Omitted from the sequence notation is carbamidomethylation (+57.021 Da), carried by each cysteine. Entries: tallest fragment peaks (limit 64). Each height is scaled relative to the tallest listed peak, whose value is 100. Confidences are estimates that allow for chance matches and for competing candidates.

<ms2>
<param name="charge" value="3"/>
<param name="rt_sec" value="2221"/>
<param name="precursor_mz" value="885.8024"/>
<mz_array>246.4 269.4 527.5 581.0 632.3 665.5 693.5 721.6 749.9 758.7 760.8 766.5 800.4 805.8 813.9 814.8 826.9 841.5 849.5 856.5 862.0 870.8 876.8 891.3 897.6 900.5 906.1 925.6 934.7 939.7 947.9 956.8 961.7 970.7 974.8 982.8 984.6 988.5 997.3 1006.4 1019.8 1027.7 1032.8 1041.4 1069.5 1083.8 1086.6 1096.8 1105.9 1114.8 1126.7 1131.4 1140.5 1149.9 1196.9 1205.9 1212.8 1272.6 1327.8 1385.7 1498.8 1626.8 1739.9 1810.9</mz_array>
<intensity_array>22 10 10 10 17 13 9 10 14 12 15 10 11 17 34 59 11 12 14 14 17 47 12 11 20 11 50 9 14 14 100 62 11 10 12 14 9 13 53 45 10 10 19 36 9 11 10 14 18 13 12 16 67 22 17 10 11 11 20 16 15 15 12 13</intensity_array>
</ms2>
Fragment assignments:
  246.4 y2
  527.5 b5
  581.0 b16 3+
  721.6 b13 2+
  749.9 b14 2+
  813.9 b15 2+
  870.8 b16 2+
  906.1 b17 2+
  925.6 b8
  947.9 b18-H2O 2+ or b18-NH3 2+
  956.8 b18 2+
  984.6 a9
  997.3 b19-H2O 2+
  1006.4 b19 2+
  1032.8 b20-H2O 2+
  1041.4 b20 2+
  1096.8 b21-H2O 2+
  1105.9 b21 2+
  1205.9 b23 2+
  1212.8 b11
  1327.8 b12
  1498.8 b14
  1626.8 b15
  1739.9 b16
  1810.9 b17
Call: LKIGDERLSEADNGQLATVAQSILN
Posterior probability: 0.99
Chemical formula: C112H191N33O41
Theoretical neutral mass: 2654.3875 Da
Explained intensity: 52%
Bonds covered: 14 of 24
Observed mass: 2654.385 Da
Order not fixed by the main ion series: L1-D5, E6-L8, S9-A11, S22-I23, L24-N25

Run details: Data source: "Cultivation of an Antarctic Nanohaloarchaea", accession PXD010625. The proteins had been digested by trypsin. The measurements were made on Orbitrap Fusion Lumos. Fragments were measured at unit resolution, so match them within 0.5 m/z.